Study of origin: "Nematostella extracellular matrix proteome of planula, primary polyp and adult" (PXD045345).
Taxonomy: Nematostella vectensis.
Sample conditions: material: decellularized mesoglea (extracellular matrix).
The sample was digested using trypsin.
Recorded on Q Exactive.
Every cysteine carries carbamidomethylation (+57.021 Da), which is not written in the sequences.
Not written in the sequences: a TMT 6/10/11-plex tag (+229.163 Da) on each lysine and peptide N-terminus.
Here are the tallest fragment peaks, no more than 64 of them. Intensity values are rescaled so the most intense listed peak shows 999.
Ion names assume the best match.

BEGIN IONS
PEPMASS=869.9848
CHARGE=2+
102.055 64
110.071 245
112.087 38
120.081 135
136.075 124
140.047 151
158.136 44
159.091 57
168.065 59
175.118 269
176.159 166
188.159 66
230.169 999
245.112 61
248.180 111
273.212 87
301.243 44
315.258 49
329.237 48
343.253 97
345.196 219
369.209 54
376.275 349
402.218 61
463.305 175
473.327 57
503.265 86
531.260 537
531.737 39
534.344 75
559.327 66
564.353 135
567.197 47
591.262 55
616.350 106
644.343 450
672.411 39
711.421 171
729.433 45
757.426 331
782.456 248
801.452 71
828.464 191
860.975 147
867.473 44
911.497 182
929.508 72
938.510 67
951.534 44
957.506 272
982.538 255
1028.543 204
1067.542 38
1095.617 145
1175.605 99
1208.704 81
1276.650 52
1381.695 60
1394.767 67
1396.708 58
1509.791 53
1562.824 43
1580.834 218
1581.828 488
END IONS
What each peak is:
ion	m/z
imm E	102.055
imm F	120.081
cleaved tag	230.169
a1	315.258
b1	343.253
y1	376.275
y3	534.344
b3	559.327
b4	672.411
b5	801.452
precursor-H2O 2+	860.975
y6	867.473
b7-H2O	911.497
b7	929.508
y7	938.510
y8	1067.542
y11	1396.708
Possible sequences:
1. ISELEAGFESAK (prob. 95%)
2. ISELEAGFEASK (prob. 5%)
Mods: only the fixed ones
Elemental formula: C72[13C]8H129N15[15N]2O25
Monoisotopic mass: 1737.9555 Da
Share of listed intensity explained: 28%
Cleavages seen: 8 of 11
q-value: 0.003
From protein: Uncharacterized protein (NEMVEDRAFT_v1g221291, A7T2A8)
Residues: 24-35
Protein's organism: Nematostella vectensis
Order not shown by the fragments: S2-E3, F8-E9, S10-A11